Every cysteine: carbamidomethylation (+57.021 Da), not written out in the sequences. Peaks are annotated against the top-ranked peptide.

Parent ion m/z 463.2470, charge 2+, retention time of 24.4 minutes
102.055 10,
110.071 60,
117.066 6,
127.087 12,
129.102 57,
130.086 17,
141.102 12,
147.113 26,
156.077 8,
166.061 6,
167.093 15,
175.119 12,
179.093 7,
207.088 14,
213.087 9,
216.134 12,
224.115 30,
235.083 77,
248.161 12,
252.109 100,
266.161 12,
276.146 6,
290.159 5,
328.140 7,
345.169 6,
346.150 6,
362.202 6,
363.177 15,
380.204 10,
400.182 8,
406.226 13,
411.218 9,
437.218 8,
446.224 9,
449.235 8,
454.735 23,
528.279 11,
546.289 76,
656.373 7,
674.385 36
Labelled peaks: 110.071 (H immonium), 129.102 (y1-H2O), 130.086 (y1-NH3), 147.113 (y1), 224.115 (a2), 235.083 (b2-NH3), 252.109 (b2), 406.226 (y7++), 454.735 (p-NH3++), 656.373 (y6-H2O), 674.385 (y6)
ID: NHGKLDNK
Conf.: 80%
Precursor neutral mass: 924.479 Da

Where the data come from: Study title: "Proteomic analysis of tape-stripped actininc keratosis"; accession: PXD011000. Biological source: Homo sapiens. The sample: material: skin stratum corneum (tape strip); clinical group: actinic keratosis lesion. Cleavage enzyme: trypsin. Precursors were fragmented using HCD; instrument: Q Exactive.